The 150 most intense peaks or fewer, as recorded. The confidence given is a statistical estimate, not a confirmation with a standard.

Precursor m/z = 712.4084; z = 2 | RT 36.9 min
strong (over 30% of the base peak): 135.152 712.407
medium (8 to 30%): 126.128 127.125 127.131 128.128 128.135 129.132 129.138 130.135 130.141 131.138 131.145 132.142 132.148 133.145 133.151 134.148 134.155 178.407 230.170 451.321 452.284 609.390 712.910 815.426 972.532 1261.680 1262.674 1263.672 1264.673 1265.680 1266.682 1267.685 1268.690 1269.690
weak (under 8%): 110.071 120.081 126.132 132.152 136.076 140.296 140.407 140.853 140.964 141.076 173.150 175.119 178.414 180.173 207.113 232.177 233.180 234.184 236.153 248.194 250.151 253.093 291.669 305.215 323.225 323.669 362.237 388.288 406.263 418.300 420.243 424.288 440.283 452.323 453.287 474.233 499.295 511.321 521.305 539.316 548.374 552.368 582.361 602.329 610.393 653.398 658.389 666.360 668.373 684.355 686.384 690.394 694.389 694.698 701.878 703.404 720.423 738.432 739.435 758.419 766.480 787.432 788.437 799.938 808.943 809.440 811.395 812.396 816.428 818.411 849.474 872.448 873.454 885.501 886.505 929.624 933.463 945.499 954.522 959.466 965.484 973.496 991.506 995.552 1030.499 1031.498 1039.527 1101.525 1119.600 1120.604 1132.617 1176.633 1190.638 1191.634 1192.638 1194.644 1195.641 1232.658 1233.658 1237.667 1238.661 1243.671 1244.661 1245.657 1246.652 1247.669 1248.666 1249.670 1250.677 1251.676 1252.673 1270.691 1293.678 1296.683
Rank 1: (tmtpro)-FSFEGTK(tmtpro)
Confidence: secure, 99%
Elemental formula: C54[13C]14H104N10[15N]4O18; Calculated mass: 1422.8004 Da; Mass error: +1.3 ppm; Share of listed intensity explained: 69%; Cleavages seen: 6 of 6; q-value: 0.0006; From protein: Large neutral amino acids transporter small subunit 1 (SLC7A5, Q01650); Peptide ends: one end was not made by the enzyme; Order taken from the database: none
Fragment annotation: 451.321 y1, 552.368 y2, 609.390 y3, 738.432 y4, 885.501 y5, 972.532 y6, 452.284 b1, 539.316 b2, 686.384 b3, 815.426 b4, 872.448 b5, 973.496 b6, 720.423 y4-H2O, 954.522 y6-H2O, 521.305 b2-H2O, 668.373 b3-H2O, 424.288 a1, 511.321 a2, 658.389 a3, 787.432 a4, 945.499 a6, 703.404 p-H2O^2+, 712.407 p^2+, 120.081 imm(F), 305.215 tag ion, 126.128 reporter ion, 126.132 reporter ion, 127.125 reporter ion, 127.131 reporter ion, 128.128 reporter ion, 128.135 reporter ion, 129.132 reporter ion, 129.138 reporter ion, 130.135 reporter ion, 130.141 reporter ion, 131.138 reporter ion, 131.145 reporter ion, 132.142 reporter ion, 132.148 reporter ion, 132.152 reporter ion, 133.145 reporter ion, 133.151 reporter ion, 134.148 reporter ion, 134.155 reporter ion, 135.152 reporter ion, 452.323 y1 iso1, 453.287 b1 iso1, 610.393 y3 iso1, 712.910 p^2+ iso1, 739.435 y4 iso1, 788.437 a4 iso1, 816.428 b4 iso1, 873.454 b5 iso1, 886.505 y5 iso1

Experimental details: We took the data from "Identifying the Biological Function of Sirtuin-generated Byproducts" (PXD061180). Derived from Homo sapiens. Sample conditions: strain: HCT116; material: cell lysate; extract: soluble fraction after 48-58 °C heat gradient; multiplexed treatments: water control, O-acetyl-ADP-ribose, ADP-ribose, nicotinamide, NAD, AMP (1 mM each). Proteins were subjected to digestion with trypsin. Fragmentation was carried out by HCD, with Orbitrap Fusion Lumos as the instrument.